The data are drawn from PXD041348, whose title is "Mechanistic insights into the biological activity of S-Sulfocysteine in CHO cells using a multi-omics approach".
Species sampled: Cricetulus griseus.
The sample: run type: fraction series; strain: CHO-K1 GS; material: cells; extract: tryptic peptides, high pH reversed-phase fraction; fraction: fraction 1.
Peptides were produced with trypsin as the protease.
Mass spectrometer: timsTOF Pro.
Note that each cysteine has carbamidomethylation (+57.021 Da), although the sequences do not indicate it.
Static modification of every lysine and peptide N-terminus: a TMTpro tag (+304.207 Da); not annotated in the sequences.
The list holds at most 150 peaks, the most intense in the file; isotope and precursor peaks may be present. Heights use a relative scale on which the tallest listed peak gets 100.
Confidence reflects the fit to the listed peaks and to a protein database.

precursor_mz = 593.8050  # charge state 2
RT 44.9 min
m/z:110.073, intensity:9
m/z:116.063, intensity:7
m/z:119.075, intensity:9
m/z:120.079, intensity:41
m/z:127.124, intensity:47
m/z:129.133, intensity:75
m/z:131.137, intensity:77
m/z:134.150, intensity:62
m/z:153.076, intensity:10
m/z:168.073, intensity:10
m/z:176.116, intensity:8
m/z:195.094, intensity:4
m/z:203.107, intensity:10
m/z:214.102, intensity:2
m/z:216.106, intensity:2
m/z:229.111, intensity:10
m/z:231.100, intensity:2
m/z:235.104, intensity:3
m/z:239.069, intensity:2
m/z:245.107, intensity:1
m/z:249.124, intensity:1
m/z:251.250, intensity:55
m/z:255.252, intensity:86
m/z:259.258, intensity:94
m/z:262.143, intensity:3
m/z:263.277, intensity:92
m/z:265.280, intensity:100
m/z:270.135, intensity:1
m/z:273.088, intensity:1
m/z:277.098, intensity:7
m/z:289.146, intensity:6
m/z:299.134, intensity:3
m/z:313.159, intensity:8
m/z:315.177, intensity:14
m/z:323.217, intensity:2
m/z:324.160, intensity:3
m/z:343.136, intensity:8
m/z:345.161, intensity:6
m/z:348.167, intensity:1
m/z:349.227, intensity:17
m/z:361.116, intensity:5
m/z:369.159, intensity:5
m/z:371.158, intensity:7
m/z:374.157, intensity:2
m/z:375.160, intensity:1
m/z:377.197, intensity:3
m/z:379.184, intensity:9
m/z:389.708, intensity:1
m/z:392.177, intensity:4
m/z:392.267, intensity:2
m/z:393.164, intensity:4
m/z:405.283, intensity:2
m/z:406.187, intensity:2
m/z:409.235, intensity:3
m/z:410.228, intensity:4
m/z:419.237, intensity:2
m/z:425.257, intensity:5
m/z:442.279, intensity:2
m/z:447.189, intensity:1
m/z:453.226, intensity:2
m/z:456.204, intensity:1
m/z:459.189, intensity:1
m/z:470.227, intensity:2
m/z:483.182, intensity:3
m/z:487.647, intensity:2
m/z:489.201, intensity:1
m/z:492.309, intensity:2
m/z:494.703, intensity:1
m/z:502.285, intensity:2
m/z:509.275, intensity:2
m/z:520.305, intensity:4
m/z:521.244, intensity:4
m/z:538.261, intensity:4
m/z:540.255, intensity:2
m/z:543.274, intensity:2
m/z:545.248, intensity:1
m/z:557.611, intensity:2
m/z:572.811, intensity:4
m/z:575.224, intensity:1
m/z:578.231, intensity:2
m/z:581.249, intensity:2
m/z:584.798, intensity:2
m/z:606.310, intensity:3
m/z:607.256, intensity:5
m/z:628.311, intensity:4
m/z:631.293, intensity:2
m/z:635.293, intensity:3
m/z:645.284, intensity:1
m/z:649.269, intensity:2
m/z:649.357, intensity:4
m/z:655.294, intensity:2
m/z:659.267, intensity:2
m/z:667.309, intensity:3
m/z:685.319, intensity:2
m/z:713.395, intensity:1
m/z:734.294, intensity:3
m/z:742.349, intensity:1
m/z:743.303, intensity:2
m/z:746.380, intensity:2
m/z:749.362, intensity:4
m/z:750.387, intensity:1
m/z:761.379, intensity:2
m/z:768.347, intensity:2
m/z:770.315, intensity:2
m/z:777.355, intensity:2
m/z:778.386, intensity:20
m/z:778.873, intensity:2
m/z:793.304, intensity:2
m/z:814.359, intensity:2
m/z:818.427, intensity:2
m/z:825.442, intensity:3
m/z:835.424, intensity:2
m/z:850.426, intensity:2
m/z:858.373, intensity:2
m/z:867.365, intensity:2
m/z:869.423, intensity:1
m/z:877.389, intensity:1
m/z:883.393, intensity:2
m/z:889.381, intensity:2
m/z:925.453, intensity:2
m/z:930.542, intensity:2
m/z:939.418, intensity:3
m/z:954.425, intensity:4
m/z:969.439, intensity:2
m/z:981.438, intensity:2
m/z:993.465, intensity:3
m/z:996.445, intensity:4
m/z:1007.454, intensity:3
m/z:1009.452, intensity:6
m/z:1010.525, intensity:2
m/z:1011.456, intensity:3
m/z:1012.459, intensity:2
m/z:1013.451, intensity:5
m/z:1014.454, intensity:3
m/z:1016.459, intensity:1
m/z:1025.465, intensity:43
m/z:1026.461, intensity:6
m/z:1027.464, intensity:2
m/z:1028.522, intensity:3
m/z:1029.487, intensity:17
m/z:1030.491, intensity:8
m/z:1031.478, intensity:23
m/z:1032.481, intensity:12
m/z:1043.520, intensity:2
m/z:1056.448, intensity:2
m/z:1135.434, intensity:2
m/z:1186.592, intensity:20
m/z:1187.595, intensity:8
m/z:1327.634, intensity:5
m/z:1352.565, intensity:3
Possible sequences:
1. NTEEFSR (90%)
Calculated mass: 1185.5951 Da
Mass error: +0.3 ppm
Share of listed intensity explained: 29%
Bonds covered: 5 of 6
Stretches of unproven order: S6-R7
Ions assigned: 120.079 [F immonium], 127.124 [reporter ion], 129.133 [reporter ion], 131.137 [reporter ion], 134.150 [reporter ion], 492.309 [a2+], 502.285 [b2-H2O+], 520.305 [b2+], 521.244 [y4-NH3+], 538.261 [y4+], 584.798 [precursor-H2O++], 649.357 [b3+], 667.309 [y5+], 768.347 [y6+], 778.386 [b4+], 925.453 [b5+], 1186.592 [precursor+], 1187.595 [precursor+ isotope]